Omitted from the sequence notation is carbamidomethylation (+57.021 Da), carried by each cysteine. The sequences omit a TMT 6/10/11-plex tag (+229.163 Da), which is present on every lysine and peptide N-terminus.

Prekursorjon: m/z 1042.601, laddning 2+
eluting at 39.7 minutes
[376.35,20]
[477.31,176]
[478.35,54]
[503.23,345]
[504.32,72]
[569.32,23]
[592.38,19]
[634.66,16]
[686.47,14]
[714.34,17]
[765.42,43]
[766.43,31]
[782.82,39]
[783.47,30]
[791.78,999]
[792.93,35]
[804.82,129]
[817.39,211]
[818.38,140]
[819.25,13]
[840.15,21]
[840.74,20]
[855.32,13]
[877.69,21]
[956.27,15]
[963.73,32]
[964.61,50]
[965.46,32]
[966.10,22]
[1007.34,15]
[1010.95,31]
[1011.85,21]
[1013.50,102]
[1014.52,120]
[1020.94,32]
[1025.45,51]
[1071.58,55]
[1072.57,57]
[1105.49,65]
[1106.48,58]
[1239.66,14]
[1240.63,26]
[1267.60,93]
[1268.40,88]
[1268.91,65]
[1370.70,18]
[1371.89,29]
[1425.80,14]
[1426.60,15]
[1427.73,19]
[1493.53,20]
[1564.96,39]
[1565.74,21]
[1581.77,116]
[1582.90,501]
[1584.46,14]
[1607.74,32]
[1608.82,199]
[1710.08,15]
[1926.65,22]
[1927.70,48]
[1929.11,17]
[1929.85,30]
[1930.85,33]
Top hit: TGDPNKPVPQDTK
Estimated confidence: firm
Modifications: only the fixed ones
Formula: C83[13C]12H157N20[15N]3O28
Backbone bonds with an ion: 7 of 12
Neutral mass: 2083.187 Da
Residues whose order the peaks leave open: G2-D3, P4-N5, P7-V8, P9-Q10, T12-K13
Ions assigned:
[376.35,20] unassigned
[477.31,176] y2
[478.35,54] y2 iso1
[503.23,345] b3
[504.32,72] b3 iso1
[569.32,23] unassigned
[592.38,19] y3
[634.66,16] unassigned
[686.47,14] unassigned
[714.34,17] b5
[765.42,43] unassigned
[766.43,31] unassigned
[782.82,39] unassigned
[783.47,30] unassigned
[791.78,999] y10^2+
[792.93,35] unassigned
[804.82,129] b11^2+
[817.39,211] y5
[818.38,140] y5 iso1
[819.25,13] unassigned
[840.15,21] unassigned
[840.74,20] unassigned
[855.32,13] unassigned
[877.69,21] y12^2+
[956.27,15] unassigned
[963.73,32] unassigned
[964.61,50] unassigned
[965.46,32] unassigned
[966.10,22] unassigned
[1007.34,15] unassigned
[1010.95,31] unassigned
[1011.85,21] unassigned
[1013.50,102] y7
[1014.52,120] unassigned
[1020.94,32] unassigned
[1025.45,51] unassigned
[1071.58,55] b6
[1072.57,57] unassigned
[1105.49,65] unassigned
[1106.48,58] unassigned
[1239.66,14] unassigned
[1240.63,26] unassigned
[1267.60,93] b8
[1268.40,88] unassigned
[1268.91,65] unassigned
[1370.70,18] unassigned
[1371.89,29] unassigned
[1425.80,14] unassigned
[1426.60,15] unassigned
[1427.73,19] unassigned
[1493.53,20] unassigned
[1564.96,39] y10-NH3
[1565.74,21] unassigned
[1581.77,116] y10
[1582.90,501] unassigned
[1584.46,14] unassigned
[1607.74,32] b11
[1608.82,199] unassigned
[1710.08,15] unassigned
[1926.65,22] unassigned
[1927.70,48] unassigned
[1929.11,17] unassigned
[1929.85,30] unassigned
[1930.85,33] unassigned

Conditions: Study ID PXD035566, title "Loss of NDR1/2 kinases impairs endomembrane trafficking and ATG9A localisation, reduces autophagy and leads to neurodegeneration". Material from Mus musculus was analysed. The study asks how loss of the kinases NDR1 and NDR2 in neurons affects brain proteostasis, endocytosis and autophagy. Hippocampi from five neuron-specific Ndr1/2 double knockout mice and five control littermates at postnatal day 20 were TMT 10-plex labelled and analysed for total proteome and phosphoproteome. Only two runs are deposited: one high-pH fraction of the total proteome acquired with two fragmentation methods. The sample: strain: C57BL/6J background; material: hippocampus; time: postnatal day 20; extract: total proteome (phospho-enrichment flow-through), high-pH reversed-phase fraction; tmt mix: 5 control and 5 Ndr1/2 double knockout hippocampi; fraction: high-pH fraction 4. For digestion, trypsin was used. Fragmentation by CID; spectra measured on Orbitrap Eclipse. Expect fragment mass errors of up to 0.5 m/z.